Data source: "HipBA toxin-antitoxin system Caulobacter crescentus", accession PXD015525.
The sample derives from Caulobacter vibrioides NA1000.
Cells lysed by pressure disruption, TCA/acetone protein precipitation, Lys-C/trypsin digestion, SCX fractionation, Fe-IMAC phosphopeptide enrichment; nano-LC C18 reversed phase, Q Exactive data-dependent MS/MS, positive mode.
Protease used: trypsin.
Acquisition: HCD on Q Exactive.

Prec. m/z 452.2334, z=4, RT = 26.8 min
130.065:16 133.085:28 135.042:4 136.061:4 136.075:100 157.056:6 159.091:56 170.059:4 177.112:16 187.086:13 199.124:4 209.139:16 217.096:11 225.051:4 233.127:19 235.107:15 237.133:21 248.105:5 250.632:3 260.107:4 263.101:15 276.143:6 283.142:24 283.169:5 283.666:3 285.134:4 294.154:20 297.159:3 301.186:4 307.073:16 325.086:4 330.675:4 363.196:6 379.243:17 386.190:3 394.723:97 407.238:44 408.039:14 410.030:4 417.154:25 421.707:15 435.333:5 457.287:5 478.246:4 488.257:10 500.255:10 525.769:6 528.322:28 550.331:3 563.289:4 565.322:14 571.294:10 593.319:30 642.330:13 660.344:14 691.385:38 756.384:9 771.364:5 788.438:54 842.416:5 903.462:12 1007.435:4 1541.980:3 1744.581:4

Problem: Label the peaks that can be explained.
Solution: y3 +PGK at 301.19; y4 +R at 457.29; y5 +A at 528.32; y6 +Y at 691.39; y7 +P at 788.44; y7²⁺ at 394.72; y9²⁺ +FD at 525.77; b2 +HV at 237.13; b3 +G at 294.15; b4 +L at 407.24; b5 +W at 593.32; b5²⁺ at 297.16; b6 +Y at 756.38; b3-H2O at 276.14; a2 at 209.14; a4 at 379.24; a5 at 565.32; int. YA at 235.11; int. FD at 263.10; int. PYAR at 488.26; int. PYARPG at 642.33; Y immonium at 136.08; W immonium at 159.09

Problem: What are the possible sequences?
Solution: HVGLWYFDPYARPGK
Confidence in the match: firm, 99%

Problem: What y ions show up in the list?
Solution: y3, y4, y5, y6, y7 and y9.

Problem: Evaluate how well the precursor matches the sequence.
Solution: Calculated m/z: 452.2335; error: -0.2 ppm.

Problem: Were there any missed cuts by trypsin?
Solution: No, none.

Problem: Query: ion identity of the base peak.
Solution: The signal at m/z 136.075 corresponds to Y immonium, namely the immonium ion of tyrosine.